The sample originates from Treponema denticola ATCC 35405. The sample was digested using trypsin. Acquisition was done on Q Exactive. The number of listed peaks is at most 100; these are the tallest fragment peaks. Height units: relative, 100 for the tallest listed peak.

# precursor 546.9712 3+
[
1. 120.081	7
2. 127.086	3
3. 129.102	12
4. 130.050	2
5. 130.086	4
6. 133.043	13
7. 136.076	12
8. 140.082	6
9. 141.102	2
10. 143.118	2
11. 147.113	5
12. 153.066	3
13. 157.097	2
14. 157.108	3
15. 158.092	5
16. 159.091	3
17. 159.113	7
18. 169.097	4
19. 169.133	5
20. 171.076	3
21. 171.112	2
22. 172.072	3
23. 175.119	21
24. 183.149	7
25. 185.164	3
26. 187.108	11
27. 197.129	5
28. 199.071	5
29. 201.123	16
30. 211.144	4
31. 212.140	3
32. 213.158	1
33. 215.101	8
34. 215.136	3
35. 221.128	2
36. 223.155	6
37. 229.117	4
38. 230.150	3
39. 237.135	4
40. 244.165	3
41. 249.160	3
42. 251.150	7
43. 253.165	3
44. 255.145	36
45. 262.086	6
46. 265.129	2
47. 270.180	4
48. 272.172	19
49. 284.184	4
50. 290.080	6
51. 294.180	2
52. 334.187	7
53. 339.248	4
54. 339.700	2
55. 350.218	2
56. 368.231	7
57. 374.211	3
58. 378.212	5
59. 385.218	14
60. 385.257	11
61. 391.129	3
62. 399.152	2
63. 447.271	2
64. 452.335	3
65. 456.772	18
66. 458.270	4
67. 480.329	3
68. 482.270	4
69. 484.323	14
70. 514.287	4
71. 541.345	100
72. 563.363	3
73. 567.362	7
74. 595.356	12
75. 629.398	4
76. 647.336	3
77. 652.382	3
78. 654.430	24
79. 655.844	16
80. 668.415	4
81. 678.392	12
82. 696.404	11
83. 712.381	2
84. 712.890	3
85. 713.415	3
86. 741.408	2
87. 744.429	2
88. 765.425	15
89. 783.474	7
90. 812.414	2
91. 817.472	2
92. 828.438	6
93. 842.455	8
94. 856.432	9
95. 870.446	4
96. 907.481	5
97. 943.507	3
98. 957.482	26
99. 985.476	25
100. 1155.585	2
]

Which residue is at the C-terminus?
R = arginine.

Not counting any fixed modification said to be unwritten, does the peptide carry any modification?
Yes. Present: carbamidomethylation on C7.

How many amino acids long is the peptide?
Number of residues: 14.

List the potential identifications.
DIRPITC[Carbamidomethyl]EIGVLPR
Probability correct: 99%
Could also be: none

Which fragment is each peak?
GV-CO internal = 129.10, immonium C(cam) = 133.04, IG-CO internal = 143.12, GV internal = 157.10, y1-H2O = 157.11, y1-NH3 = 158.09, IG internal = 171.11, y1 = 175.12, PI-CO internal = 183.15, VL-CO internal = 185.16, a2 = 201.12, PI internal = 211.14, VL internal = 213.16, b2 = 229.12, y2-NH3 = 255.15, TC[Carbamidomethyl] internal = 262.09, IGV internal = 270.18, y2 = 272.17, C[Carbamidomethyl]E internal = 290.08, b6-H2O++ = 339.70, y3-NH3 = 368.23, b3 = 385.22, y3 = 385.26, TC[Carbamidomethyl]E internal = 391.13, IRPI internal = 480.33, b4 = 482.27, y4 = 484.32, y5 = 541.35, a5 = 567.36, b5 = 595.36, y6 = 654.43, b6-H2O = 678.39, b6 = 696.40, y7 = 783.47, a7 = 828.44, b7 = 856.43, y8 = 943.51, a8 = 957.48, b8 = 985.48, b10 = 1155.59